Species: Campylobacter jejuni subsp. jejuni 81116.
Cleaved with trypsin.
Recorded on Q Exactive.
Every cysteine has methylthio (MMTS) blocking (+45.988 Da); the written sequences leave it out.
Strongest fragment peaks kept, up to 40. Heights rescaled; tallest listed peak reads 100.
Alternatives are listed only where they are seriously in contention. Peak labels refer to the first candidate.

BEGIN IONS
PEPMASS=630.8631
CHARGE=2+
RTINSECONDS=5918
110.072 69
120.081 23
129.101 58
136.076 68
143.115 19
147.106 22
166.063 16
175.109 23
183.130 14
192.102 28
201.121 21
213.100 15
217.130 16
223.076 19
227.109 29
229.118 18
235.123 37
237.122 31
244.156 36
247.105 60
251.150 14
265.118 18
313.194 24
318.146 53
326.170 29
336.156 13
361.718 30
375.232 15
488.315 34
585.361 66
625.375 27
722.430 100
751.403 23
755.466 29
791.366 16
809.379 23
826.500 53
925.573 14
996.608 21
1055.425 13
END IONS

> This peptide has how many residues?
It contains 12 residues.

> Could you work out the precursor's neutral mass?
Take the m/z, subtract 1.00728, multiply what remains by 2, and you get 1259.712 Da.

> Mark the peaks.
ion	m/z
imm. Y	136.076
y5	585.361
b2-H2O	247.105
y1-H2O	129.101
y8	826.500
b3-H2O	318.146
a2	237.122
y7	755.466
internal PEV	326.170
y10	996.608
b2	265.118
y9	925.573
b3	336.156

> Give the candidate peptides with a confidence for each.
#1 YTAVAGIPEVLK: confident

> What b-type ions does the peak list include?
b2 and b3.

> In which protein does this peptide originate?
Pyridoxal phosphate-dependent aminotransferase (D0Y30_08470, A0A5T2BBJ0), residues 62 to 73; the same sequence is also encoded elsewhere (other genes: 33).